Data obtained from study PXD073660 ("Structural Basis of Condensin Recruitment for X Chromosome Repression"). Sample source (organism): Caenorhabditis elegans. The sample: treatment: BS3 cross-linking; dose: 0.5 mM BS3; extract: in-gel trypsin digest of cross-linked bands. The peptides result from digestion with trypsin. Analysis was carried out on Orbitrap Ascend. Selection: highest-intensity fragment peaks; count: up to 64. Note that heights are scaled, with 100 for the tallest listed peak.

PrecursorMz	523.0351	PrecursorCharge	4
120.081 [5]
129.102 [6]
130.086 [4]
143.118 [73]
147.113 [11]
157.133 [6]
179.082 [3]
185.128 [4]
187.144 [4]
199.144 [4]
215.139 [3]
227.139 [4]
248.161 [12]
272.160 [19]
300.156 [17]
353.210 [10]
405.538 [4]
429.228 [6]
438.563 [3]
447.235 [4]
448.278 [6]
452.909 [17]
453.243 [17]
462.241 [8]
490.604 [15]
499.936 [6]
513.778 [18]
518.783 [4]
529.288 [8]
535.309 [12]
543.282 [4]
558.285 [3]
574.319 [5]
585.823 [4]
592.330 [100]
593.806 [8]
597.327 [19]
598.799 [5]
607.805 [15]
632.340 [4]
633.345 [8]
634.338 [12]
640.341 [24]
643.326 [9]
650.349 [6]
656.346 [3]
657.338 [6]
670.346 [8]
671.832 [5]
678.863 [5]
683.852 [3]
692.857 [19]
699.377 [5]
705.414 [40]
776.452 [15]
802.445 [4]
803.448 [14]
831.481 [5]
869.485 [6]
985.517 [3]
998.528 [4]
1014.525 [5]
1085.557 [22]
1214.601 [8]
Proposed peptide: [Carbamidomethyl]-IESEGLRKEDVAIGSSITK
Certainty: leaning
Not ruled out: IE[Carbamidomethyl]SEGLRKEDVAIGSSITK [doubtful]
The fragments leave the site open.
Protein: Condensin complex subunit 1 (dpy-28, Q9U2M1)
Position in protein: 1405-1423
Protein's organism: Caenorhabditis elegans
Fragment assignments, assuming the first: 129.102 (y1-18), 130.086 (y1-17), 143.118 (a1), 147.113 (y1), 157.133 (internal-AI-28), 185.128 (internal-AI), 187.144 (internal-IT-28), 215.139 (internal-IT), 248.161 (y2), 272.160 (a2), 300.156 (b2), 353.210 (y7^2+), 405.538 (b10^3+), 438.563 (b11^3+), 448.278 (y4), 462.241 (b12^3+), 499.936 (b13^3+), 535.309 (y5), 574.319 (y6-18), 592.330 (y6), 597.327 (y17^3+), 598.799 (b10-18^2+), 607.805 (b10^2+), 640.341 (y18^3+), 657.338 (b11^2+), 683.852 (b12-18^2+), 692.857 (b12^2+), 705.414 (y7), 776.452 (y8), 1214.601 (b10)